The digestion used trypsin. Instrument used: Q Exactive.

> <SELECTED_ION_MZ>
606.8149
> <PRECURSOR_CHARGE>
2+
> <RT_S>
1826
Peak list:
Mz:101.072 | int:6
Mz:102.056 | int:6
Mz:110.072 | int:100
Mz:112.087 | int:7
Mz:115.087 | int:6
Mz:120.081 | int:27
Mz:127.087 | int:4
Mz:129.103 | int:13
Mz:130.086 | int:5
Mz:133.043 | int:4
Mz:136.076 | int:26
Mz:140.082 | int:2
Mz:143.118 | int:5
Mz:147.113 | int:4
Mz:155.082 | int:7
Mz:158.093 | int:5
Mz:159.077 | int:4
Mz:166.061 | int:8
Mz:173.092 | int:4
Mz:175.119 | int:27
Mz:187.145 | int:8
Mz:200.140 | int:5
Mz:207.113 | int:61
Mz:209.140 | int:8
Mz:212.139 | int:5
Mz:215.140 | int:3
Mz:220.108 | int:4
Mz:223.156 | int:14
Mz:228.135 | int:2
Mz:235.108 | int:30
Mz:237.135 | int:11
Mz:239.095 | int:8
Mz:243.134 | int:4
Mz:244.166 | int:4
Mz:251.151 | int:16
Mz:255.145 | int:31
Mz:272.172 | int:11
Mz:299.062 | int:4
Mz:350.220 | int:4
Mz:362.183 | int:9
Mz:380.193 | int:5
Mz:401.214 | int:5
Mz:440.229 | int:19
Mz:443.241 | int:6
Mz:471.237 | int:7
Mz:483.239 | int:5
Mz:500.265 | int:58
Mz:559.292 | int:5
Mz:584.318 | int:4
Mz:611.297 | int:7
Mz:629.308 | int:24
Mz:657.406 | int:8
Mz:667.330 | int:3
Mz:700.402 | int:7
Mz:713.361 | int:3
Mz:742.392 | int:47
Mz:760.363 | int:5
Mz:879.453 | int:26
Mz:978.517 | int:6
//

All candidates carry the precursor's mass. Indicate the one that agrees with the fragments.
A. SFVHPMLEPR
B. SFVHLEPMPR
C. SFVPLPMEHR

B fits best.

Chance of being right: 99%
Peak labels:
H immonium	110.072
a2	207.113
y4	500.265
y6	742.392
y2-NH3	255.145
b2	235.108
y1	175.119
F immonium	120.081
y7	879.453
y5	629.308
y7²⁺	440.229
int. HL	251.151
int. HL-CO	223.156
int. VH	237.135
y2	272.172
int. HLE-H2O	362.183
int. VH-CO	209.140
R-NH3 immonium	112.087
b4	471.237
y5-H2O	611.297
E immonium	102.056
y8	978.517
a4	443.241
int. HLE	380.193
y4-NH3	483.239
y1-NH3	158.093
int. VHL	350.220
int. LE	243.134
b5	584.318
int. LE-CO	215.140
b6	713.361